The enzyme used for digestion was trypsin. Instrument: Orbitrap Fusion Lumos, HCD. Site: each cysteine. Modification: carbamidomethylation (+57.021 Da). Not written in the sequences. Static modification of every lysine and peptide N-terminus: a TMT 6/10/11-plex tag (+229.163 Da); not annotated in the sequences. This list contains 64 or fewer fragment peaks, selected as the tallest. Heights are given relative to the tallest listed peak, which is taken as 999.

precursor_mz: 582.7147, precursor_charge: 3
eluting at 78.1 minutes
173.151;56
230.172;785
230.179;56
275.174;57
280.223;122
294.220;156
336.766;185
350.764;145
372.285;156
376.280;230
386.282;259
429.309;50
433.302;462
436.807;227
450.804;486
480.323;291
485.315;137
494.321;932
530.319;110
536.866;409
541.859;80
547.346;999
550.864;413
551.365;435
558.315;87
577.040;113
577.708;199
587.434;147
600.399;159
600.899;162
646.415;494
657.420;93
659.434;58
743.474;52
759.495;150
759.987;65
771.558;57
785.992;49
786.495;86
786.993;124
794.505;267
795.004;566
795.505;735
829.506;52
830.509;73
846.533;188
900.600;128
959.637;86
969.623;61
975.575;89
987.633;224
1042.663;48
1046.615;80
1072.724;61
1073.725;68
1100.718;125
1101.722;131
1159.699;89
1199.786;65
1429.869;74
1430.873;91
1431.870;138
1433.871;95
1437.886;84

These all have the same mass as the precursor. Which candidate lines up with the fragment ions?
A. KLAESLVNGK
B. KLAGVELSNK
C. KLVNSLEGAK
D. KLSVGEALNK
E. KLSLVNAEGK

KLAESLVNGK (A).

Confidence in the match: very strong
Assigned peaks: 230.17: whole tag, 294.22: b1^2+, 350.76: b2^2+, 376.28: y1, 386.28: b3^2+, 433.30: y2, 450.80: b4^2+, 485.32: b5-H2O^2+, 494.32: b5^2+, 530.32: y3-NH3, 541.86: b6-H2O^2+, 547.35: y3, 550.86: b6^2+, 551.37: b6^2+ M+1, 577.04: prec-NH3^3+, 587.43: b1, 600.40: b7^2+, 600.90: b7^2+ M+1, 646.42: y4, 657.42: b8^2+, 759.50: y5, 771.56: b3, 829.51: y6-NH3, 846.53: y6, 900.60: b4, 959.64: a5, 969.62: b5-H2O, 975.58: y7, 987.63: b5, 1046.62: y8, 1072.72: a6, 1073.73: a6 M+1, 1100.72: b6, 1101.72: b6 M+1, 1159.70: y9, 1199.79: b7